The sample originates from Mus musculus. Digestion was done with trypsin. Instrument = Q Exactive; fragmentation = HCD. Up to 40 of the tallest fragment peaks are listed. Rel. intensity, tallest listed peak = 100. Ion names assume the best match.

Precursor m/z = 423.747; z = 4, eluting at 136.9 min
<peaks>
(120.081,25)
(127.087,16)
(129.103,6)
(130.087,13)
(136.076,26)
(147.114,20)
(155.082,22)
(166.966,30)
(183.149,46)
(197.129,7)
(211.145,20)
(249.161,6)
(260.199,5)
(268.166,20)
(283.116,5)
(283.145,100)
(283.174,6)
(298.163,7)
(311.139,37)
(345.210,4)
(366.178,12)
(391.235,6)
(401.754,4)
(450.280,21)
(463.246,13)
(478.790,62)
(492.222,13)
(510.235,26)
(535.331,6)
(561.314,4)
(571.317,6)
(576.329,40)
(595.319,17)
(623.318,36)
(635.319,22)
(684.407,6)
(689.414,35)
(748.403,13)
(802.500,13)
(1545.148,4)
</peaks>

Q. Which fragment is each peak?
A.
mz,ion
147.114,y1
463.246,y3
576.329,y4
689.414,y5
345.210,y5(2+)
802.500,y6
401.754,y6(2+)
450.280,y7(2+)
478.790,y8(2+)
535.331,y9(2+)
366.178,b3
510.235,b5
623.318,b6
129.103,y1-H2O
130.087,y1-NH3
492.222,b5-H2O
595.319,a6
127.087,int(GP-CO)
155.082,int(GP)
183.149,int(PL-CO)
211.145,int(PL)
268.166,int(IGP)

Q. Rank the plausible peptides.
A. DIHSGLIGPLLIC[Carbamidomethyl]RK
Assignment confidence: almost certain

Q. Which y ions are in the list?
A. y1, y3, y4, y5, y6, y7, y8 and y9.